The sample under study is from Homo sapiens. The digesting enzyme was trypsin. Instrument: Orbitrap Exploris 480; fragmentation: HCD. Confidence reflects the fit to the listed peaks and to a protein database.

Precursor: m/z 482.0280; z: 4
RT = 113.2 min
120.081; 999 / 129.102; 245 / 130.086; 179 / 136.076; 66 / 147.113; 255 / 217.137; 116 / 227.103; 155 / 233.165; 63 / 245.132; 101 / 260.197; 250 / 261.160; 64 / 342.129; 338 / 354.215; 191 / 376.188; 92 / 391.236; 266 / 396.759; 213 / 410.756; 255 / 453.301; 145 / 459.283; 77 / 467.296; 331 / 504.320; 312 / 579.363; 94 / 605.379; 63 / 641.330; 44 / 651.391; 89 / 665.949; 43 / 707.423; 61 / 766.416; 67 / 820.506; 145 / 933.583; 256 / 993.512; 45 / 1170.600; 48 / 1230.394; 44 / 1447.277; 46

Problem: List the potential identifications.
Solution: KSLLHQLLPEDFLMLK
Certainty: 0.99

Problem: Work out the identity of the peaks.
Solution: imm F at 120.08 | y1-H2O at 129.10 | y1-NH3 at 130.09 | y1 at 147.11 | internal LM-CO at 217.14 | internal PE at 227.10 | internal FL-CO at 233.17 | internal LM at 245.13 | y2 at 260.20 | internal FL at 261.16 | internal PED at 342.13 | b6 2+ at 354.22 | internal DFL at 376.19 | y3 at 391.24 | b7 2+ at 410.76 | b8 2+ at 467.30 | y4 at 504.32 | b5 at 579.36 | y5 at 651.39 | b6 at 707.42 | y6 at 766.42 | b7 at 820.51 | b8 at 933.58

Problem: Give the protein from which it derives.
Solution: NFX1-type zinc finger-containing protein 1 (ZNFX1, Q9P2E3), residues 1671 to 1686.

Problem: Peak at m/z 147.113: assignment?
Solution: At m/z 147.113 the ion is y1, which denotes the last residue (K), charge 1+.